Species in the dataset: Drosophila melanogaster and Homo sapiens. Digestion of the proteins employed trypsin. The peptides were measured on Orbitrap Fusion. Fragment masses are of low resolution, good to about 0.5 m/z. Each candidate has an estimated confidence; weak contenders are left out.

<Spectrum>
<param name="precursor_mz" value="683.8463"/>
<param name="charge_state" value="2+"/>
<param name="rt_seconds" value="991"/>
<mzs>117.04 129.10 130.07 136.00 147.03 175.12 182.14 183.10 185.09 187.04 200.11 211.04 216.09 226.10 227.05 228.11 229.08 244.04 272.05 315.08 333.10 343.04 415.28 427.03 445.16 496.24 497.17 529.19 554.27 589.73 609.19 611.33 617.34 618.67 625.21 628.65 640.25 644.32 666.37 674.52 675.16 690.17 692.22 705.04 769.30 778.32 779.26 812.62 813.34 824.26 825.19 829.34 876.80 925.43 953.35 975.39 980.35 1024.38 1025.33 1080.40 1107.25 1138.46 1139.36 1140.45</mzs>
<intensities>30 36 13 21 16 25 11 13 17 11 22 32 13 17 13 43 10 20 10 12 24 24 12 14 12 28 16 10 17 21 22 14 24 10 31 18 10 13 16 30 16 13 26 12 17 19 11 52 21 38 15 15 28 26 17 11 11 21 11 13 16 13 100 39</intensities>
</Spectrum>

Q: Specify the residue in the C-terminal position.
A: Lysine, K.

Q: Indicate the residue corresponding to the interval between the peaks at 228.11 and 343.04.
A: The spacing of 114.93 matches aspartate (D), whose residue mass is 115.03.

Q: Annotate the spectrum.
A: 129.10 = y1-H2O; 136.00 = imm(Y); 147.03 = y1; 200.11 = a2; 211.04 = b2-NH3; 228.11 = b2; 315.08 = a3 or y3-H2O; 333.10 = y3; 343.04 = b3; 496.24 = y4; 609.19 = y5; 625.21 = y11-H2O²⁺; 824.26 = y7; 825.19 = y7+i; 953.35 = y8; 1024.38 = y9; 1025.33 = y9+i; 1139.36 = y10; 1140.45 = y10+i

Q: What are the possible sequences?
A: VQDAESQLYSVK
ID confidence: high

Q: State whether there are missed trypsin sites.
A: No, none.

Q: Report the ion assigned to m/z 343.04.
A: At m/z 343.04 the ion is b3, which denotes the first 3 residues (VQD), charge 1+.